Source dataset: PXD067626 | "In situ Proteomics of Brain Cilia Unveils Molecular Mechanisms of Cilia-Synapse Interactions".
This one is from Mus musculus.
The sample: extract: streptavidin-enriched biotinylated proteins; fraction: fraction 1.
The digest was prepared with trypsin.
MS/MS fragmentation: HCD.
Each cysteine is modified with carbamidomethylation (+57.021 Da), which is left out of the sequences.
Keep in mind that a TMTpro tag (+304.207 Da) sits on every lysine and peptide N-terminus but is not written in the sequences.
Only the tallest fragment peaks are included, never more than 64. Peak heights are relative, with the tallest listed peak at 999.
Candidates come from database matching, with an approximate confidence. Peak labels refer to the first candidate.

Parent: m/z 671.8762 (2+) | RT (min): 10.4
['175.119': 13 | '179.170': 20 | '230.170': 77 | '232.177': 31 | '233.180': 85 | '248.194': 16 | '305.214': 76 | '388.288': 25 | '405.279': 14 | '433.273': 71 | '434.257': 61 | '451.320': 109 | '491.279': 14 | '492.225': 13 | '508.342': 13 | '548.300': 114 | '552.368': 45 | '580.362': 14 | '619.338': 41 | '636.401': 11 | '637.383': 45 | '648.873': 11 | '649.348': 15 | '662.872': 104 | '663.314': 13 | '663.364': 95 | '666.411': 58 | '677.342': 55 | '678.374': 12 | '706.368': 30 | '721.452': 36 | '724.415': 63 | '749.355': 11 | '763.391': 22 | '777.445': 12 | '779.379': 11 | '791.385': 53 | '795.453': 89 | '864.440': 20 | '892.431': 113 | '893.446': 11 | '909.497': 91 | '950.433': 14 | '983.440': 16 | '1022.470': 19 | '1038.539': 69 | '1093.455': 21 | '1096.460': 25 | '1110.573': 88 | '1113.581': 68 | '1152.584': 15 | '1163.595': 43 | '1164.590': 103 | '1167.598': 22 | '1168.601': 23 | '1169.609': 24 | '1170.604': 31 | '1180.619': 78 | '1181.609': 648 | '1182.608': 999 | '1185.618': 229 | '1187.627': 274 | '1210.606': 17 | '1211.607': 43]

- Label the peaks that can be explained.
  m/z 451.320: y1 +K
m/z 580.362: y2 +E
m/z 637.383: y3 +G
m/z 724.415: y4 +S
m/z 909.497: y6 +GQ
m/z 434.257: b1 +E
m/z 491.279: b2 +G
m/z 619.338: b3 +Q
m/z 706.368: b4 +S
m/z 763.391: b5 +G
m/z 892.431: b6 +E
m/z 678.374: a4
m/z 864.440: a6
m/z 662.872: p-H2O(2+)
m/z 663.364: p-NH3(2+)
m/z 305.214: intact tag

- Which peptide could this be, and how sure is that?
  1. EGQSGEK | 0.99

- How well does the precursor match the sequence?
  Error in ppm: -0.5 (calculated m/z 671.8765).